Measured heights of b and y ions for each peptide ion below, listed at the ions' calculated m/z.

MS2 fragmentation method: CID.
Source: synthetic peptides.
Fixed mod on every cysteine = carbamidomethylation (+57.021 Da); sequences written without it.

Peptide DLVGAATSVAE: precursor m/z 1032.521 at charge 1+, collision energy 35
- 506.246: 6% y5
- 527.282: 9% b6
- 577.283: 9% y6
- 628.330: 27% b7
- 648.320: 6% y7
- 705.341: 12% y8
- 715.362: 24% b8
- 804.410: 12% y9
- 814.430: 100% b9
- 885.468: 97% b10
- 917.494: 6% y10

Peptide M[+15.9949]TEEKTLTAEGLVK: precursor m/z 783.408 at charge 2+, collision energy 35
- 246.181: 7% y2
- 249.090: 9% b2
- 359.265: 5% y3
- 378.133: 9% b3
- 416.287: 32% y4
- 425.205: 5% b7++
- 507.176: 21% b4
- 530.324: 7% y10++
- 545.329: 16% y5
- 575.768: 5% b10++
- 594.845: 29% y11++
- 604.279: 34% b11++
- 616.366: 30% y6
- 635.271: 11% b5
- 659.367: 12% y12++
- 660.821: 14% b12++
- 709.891: 16% y13++
- 717.414: 50% y7
- 736.318: 16% b6
- 830.498: 45% y8
- 849.402: 16% b7
- 931.546: 100% y9
- 950.450: 12% b8
- 1021.487: 7% b9
- 1059.641: 54% y10
- 1150.530: 20% b10
- 1188.683: 34% y11
- 1207.551: 11% b11
- 1317.726: 12% y12
- 1320.635: 18% b12
- 1418.774: 2% y13
- 1419.704: 16% b13

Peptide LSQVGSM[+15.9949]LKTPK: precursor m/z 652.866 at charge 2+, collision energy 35
- 244.166: 43% y2
- 329.182: 14% b3
- 345.213: 43% y3
- 428.250: 14% b4
- 485.272: 14% b5
- 552.808: 29% y10++
- 579.813: 100% b11++
- 596.324: 57% y11++
- 877.481: 100% y8
- 960.518: 43% b9
- 976.550: 43% y9
- 1061.566: 43% b10

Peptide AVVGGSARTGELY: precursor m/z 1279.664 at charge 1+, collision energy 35
- 542.293: 2% b7
- 582.277: 1% y5
- 698.394: 14% b8
- 738.378: 5% y6
- 799.442: 4% b9
- 809.415: 6% y7
- 856.464: 6% b10
- 896.447: 3% y8
- 953.469: 6% y9
- 985.506: 100% b11
- 1010.490: 8% y10
- 1098.590: 26% b12
- 1109.559: 5% y11
- 1208.627: 2% y12

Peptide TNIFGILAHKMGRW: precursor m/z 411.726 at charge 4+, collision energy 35
- 205.097: 12% y1
- 216.098: 13% b2
- 295.822: 3% y7+++
- 329.182: 4% b3
- 333.517: 33% y8+++
- 339.181: 3% y5++
- 365.882: 1% b10+++
- 371.211: 6% y9+++
- 390.218: 27% y10+++
- 418.220: 1% y3
- 439.241: 51% y11+++
- 443.229: 44% y7++
- 476.250: 2% b4
- 476.936: 100% y12+++
- 499.771: 62% y8++
- 514.950: 12% y13+++
- 533.272: 10% b5
- 549.260: 4% y4
- 556.313: 6% y9++
- 584.824: 43% y10++
- 646.356: 7% b6
- 658.358: 12% y11++
- 677.355: 2% y5

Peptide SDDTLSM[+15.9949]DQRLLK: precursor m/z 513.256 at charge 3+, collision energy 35
- 203.066: 12% b2
- 318.093: 5% b3
- 329.224: 6% y5++
- 373.281: 2% y3
- 419.141: 5% b4
- 460.255: 3% y7++
- 503.771: 23% y8++
- 532.225: 3% b5
- 560.313: 28% y9++
- 583.243: 1% b10++
- 610.837: 23% y10++
- 619.257: 1% b6
- 657.441: 2% y5
- 668.350: 100% y11++
- 696.327: 2% b12++
- 725.864: 15% y12++

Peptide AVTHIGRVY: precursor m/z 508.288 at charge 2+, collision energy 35
- 171.113: 3% b2
- 182.081: 5% y1
- 272.160: 2% b3
- 281.150: 2% y2
- 368.217: 17% b7++
- 372.711: 51% y6++
- 409.219: 20% b4
- 417.751: 30% b8++
- 423.235: 100% y7++
- 437.251: 4% y3
- 472.769: 8% y8++
- 494.272: 74% y4
- 522.303: 21% b5
- 579.325: 2% b6
- 607.356: 42% y5
- 735.426: 4% b7
- 744.415: 14% y6
- 834.494: 6% b8
- 845.463: 13% y7

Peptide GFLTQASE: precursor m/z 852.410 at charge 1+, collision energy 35
- 306.130: 2% y3
- 318.181: 7% b3
- 419.229: 10% b4
- 434.188: 12% y4
- 535.236: 29% y5
- 547.287: 28% b5
- 618.325: 100% b6
- 648.320: 19% y6
- 705.357: 82% b7
- 795.388: 3% y7

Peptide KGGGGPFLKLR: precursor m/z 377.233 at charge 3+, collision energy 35
- 175.119: 2% y1
- 265.195: 2% y4++
- 288.203: 9% y2
- 357.188: 4% b5
- 387.255: 2% y6++
- 416.298: 15% y3
- 444.277: 2% y8++
- 472.787: 15% y9++
- 501.298: 100% y10++
- 529.382: 8% y4
- 601.309: 5% b7
- 676.450: 1% y5
- 714.393: 2% b8

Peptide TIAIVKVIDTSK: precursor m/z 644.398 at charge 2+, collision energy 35
- 215.139: 14% b2
- 234.145: 3% y2
- 286.176: 24% b3
- 313.715: 2% b6++
- 335.193: 43% y3
- 395.737: 3% y7++
- 399.260: 12% b4
- 445.271: 4% y8++
- 450.219: 12% y4
- 498.329: 9% b5
- 501.813: 11% y9++
- 537.332: 100% y10++
- 563.304: 12% y5
- 593.874: 6% y11++
- 626.424: 14% b6
- 662.372: 31% y6
- 725.492: 11% b7
- 790.467: 49% y7
- 838.576: 12% b8
- 889.535: 60% y8
- 953.603: 52% b9
- 1002.619: 14% y9
- 1054.651: 2% b10
- 1073.656: 37% y10
- 1141.683: 2% b11

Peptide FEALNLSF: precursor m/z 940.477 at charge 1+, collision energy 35
- 277.118: 2% b2
- 348.155: 12% b3
- 366.202: 1% y3
- 461.239: 6% b4
- 480.245: 9% y4
- 575.282: 34% b5
- 593.329: 9% y5
- 664.366: 12% y6
- 688.366: 100% b6
- 775.398: 80% b7
- 793.409: 5% y7

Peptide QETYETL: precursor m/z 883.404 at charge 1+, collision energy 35
- 258.108: 5% b2
- 359.156: 16% b3
- 362.192: 6% y3
- 522.219: 17% b4
- 525.255: 9% y4
- 626.303: 31% y5
- 651.262: 100% b5
- 752.310: 86% b6
- 755.346: 2% y6

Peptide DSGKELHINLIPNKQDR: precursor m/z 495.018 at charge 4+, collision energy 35
- 175.119: 6% y1
- 182.771: 9% y4+++
- 379.201: 9% y6++
- 418.204: 18% y3
- 435.743: 3% y7++
- 440.730: 9% b8++
- 449.921: 100% y11+++
- 546.299: 6% y4
- 549.307: 30% y9++
- 554.293: 36% b10++
- 601.651: 15% b16+++
- 610.835: 12% b11++
- 630.309: 15% b6
- 674.378: 9% y11++
- 716.383: 6% b13++
- 757.395: 12% y6
- 780.431: 3% b14++